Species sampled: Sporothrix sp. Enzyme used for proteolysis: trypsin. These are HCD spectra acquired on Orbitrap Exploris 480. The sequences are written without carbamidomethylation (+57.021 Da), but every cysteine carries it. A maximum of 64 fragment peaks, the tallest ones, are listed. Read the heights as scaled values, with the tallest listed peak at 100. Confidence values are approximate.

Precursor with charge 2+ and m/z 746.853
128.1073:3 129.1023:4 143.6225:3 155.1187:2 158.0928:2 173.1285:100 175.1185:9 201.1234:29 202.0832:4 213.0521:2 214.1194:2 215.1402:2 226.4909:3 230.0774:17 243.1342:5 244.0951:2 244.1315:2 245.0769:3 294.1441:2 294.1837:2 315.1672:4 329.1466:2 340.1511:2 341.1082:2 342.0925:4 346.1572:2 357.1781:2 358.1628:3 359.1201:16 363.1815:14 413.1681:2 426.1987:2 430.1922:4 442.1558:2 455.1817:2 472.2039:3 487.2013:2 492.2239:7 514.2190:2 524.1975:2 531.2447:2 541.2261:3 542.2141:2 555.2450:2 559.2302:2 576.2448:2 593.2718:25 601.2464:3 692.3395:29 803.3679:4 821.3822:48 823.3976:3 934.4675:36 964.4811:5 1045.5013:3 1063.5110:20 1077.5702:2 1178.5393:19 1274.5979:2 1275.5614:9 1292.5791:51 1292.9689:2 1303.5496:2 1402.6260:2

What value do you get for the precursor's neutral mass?
Using (m/z − 1.00728) × 2, the mass is 1491.691 Da.

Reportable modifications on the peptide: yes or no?
The answer is no.

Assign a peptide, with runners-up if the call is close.
#1 TVNDELEVTEGMR [99%]

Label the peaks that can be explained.
  175.1185 y1
  363.1815 y3
  492.2239 y4
  593.2718 y5
  692.3395 y6
  821.3822 y7
  934.4675 y8
  1063.5110 y9
  1178.5393 y10
  1292.5791 y11
  201.1234 b2
  315.1672 b3
  430.1922 b4
  559.2302 b5
  158.0928 y1-NH3
  346.1572 y3-NH3
  576.2448 y5-NH3
  803.3679 y7-H2O
  1045.5013 y9-H2O
  1275.5614 y11-NH3
  413.1681 b4-NH3
  541.2261 b5-H2O
  542.2141 b5-NH3
  173.1285 a2
  531.2447 a5
  202.0832 internal ND-CO
  214.1194 internal VN
  215.1402 internal EL-CO
  230.0774 internal ND
  243.1342 internal EL
  245.0769 internal DE
  329.1466 internal VND
  340.1511 internal DEL-H2O
  341.1082 internal NDE-H2O
  358.1628 internal DEL
  359.1201 internal NDE
  472.2039 internal NDEL
  487.2013 internal DELE

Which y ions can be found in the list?
y1, y3, y4, y5, y6, y7, y8, y9, y10 and y11.

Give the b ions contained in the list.
b2, b3, b4 and b5.

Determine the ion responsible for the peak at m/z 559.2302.
The ion b5 accounts for m/z 559.2302: the first 5 residues (TVNDE), charge 1+.